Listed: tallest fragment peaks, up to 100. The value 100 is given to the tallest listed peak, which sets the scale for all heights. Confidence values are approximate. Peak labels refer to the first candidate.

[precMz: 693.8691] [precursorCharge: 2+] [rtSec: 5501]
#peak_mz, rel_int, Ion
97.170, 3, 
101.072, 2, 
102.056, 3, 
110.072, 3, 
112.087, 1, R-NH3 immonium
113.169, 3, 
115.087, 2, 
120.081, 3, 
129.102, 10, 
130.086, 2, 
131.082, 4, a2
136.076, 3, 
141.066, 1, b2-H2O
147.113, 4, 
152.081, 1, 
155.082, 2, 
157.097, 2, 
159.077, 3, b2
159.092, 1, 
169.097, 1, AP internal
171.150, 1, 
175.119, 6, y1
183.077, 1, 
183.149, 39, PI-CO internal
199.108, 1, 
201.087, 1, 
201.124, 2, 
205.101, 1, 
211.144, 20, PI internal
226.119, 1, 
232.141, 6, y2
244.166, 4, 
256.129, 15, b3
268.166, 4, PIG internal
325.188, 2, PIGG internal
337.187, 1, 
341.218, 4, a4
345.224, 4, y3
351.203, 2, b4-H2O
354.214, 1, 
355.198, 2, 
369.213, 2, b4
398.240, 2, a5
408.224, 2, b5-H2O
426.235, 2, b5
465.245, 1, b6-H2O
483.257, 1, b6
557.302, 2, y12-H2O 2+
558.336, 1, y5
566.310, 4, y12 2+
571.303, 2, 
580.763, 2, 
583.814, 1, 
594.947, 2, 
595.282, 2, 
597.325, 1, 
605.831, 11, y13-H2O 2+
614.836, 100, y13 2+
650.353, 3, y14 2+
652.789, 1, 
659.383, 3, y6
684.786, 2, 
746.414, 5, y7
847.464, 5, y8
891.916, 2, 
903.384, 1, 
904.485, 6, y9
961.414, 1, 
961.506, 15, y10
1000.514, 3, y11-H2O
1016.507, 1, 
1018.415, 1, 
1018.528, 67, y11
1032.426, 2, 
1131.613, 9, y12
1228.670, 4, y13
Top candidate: SAPIGGGTSTNVLGR
Reliability: very high
PTMs: none | Elemental formula: C57H99N19O21 | Organism: Drosophila melanogaster | Precursor neutral mass: 1385.724 Da | Order taken from the database: N11-V12

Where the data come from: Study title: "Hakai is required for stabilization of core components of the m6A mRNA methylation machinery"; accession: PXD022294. organism=Drosophila melanogaster. Recorded for this sample: strain: S2R+; material: cells; genotype: control knockdown (lacZ dsRNA). Enzyme: trypsin. The spectra come from Q Exactive Plus, and fragmentation was by HCD.